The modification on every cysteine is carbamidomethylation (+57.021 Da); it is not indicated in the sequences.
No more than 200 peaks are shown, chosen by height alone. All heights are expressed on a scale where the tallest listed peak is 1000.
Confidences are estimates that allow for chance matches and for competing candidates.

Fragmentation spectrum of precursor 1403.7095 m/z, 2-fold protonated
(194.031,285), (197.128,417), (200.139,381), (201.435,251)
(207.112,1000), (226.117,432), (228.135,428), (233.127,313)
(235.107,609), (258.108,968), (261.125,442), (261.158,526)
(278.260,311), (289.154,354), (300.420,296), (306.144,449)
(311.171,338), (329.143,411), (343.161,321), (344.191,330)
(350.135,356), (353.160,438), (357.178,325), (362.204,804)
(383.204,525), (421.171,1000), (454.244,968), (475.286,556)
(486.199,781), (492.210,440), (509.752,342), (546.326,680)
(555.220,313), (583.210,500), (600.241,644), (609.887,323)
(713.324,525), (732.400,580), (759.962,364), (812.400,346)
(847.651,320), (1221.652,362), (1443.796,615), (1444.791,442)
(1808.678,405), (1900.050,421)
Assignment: AYADAVPSWDNIVIAYEPVWAIGTGK
Estimated probability: 90%
Elemental formula: C132H192N30O38
Monoisotopic mass: 2805.4014 Da
Precursor mass error: +1.1 ppm
Cleavages seen: 8 of 25
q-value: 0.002
Order not shown by the fragments: A1-Y2, V6-V19, G23-K26
Labelled peaks:
  207.11 a2
  421.17 b4
  454.24 internal-PVWA
  258.11 internal-ADA
  362.20 y4
  486.20 internal-PSWD
  546.33 y6
  600.24 internal-PSWDN
  235.11 b2
  732.40 y7
  475.29 y5
  383.20 internal-PVW
  713.32 internal-PSWDNI
  306.14 b3
  492.21 b5
  350.14 internal-YAD
  344.19 y4-H2O
  357.18 internal-ADAV
  343.16 internal-DNI

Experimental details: enzyme=trypsin. Fragmentation by HCD.